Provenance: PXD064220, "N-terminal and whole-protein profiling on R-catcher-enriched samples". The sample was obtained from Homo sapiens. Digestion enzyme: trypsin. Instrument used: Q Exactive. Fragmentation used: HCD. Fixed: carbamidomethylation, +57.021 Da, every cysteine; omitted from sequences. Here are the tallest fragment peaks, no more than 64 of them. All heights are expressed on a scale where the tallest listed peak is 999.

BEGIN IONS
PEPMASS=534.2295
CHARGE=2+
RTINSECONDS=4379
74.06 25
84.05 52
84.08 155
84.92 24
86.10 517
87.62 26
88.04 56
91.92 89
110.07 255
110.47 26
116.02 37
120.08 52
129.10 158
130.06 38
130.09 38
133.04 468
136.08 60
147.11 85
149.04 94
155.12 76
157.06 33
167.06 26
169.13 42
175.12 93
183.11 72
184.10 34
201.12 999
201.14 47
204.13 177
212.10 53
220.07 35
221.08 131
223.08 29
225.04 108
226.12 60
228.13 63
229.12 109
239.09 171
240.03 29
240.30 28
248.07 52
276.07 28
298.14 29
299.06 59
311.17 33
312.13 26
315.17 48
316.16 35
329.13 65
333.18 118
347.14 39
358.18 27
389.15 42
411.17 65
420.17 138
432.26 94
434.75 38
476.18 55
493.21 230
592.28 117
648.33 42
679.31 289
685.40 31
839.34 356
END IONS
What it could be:
  DLCSVCEGK: 99%
Modifications: only the fixed ones
Mass error: +2.0 ppm
Intensity explained: 65%
Cleavages seen: 6 of 8
Organism: Homo sapiens
What each peak is: 201.12 -> a2; 86.10 -> L/I immonium; 133.04 -> C(cam) immonium; 839.34 -> y7; 679.31 -> y6; 493.21 -> y4; 204.13 -> y2; 129.10 -> y1-H2O; 84.08 -> K-NH3 immonium; 420.17 -> y7++; 592.28 -> y5; 229.12 -> b2; 147.11 -> y1; 411.17 -> y7-H2O++; 329.13 -> internal CSV-H2O; 88.04 -> a1; 476.18 -> b4; 248.07 -> internal CS; 84.05 -> E-H2O immonium; 315.17 -> y3-H2O; 389.15 -> b3; 347.14 -> internal CSV; 130.09 -> y1-NH3; 220.07 -> internal CS-CO